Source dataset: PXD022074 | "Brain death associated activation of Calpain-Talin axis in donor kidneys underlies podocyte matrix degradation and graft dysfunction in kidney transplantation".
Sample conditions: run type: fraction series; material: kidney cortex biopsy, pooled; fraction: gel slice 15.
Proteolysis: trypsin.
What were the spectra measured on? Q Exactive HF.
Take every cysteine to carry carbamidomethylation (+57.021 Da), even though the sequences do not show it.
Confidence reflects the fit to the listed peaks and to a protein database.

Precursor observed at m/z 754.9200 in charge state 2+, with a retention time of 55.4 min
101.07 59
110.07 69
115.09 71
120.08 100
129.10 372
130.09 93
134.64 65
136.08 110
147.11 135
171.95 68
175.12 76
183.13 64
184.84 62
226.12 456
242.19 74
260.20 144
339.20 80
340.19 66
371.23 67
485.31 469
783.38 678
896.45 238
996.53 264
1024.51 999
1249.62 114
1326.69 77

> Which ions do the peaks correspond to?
[(147.11, "y1"), (260.20, "y2"), (485.31, "y4"), (1326.69, "y11"), (183.13, "b1"), (783.38, "b6"), (896.45, "b7"), (1024.51, "b8"), (1249.62, "b10"), (129.10, "y1-H2O"), (130.09, "y1-NH3"), (242.19, "y2-H2O"), (371.23, "y3-NH3"), (996.53, "a8"), (226.12, "int QP"), (101.07, "imm(Q)")]

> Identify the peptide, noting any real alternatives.
(+26)-RWEVADLQPQLK
Match probability: 85%